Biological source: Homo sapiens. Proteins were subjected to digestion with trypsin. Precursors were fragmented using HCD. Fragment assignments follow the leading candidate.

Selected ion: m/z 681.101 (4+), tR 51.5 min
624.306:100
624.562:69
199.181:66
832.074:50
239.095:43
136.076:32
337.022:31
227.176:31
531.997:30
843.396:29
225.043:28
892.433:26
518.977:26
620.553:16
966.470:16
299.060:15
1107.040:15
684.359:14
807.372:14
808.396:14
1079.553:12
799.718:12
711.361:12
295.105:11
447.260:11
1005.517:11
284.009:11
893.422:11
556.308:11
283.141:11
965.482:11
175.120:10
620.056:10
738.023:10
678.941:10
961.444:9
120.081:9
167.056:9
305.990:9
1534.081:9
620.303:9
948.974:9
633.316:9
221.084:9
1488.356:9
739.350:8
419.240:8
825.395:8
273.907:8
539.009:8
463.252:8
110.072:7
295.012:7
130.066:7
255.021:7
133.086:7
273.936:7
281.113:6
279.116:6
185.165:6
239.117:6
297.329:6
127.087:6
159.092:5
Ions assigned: y1 (175.120), y3 (419.240), y4 (556.308), y5 (684.359), y6^3 (283.141), y12^2 (807.372), y14^2 (892.433), y15^2 (948.974), y16^2 (1005.517), y18^3 (738.023), y20^3 (799.718), y21^3 (832.074), y21^4 (624.306), b2 (227.176), b7 (711.361), a2 (199.181), imm H (110.072), imm Y (136.076), imm W (159.092), y21^4 13C (624.562)
Peptide: LLPGQSDLLVAHNTWNNYQHMLR selected as M+1 0.90
Theoretical neutral mass: 2719.3653 Da
Bonds covered: 12 of 22
Protein's organism: Homo sapiens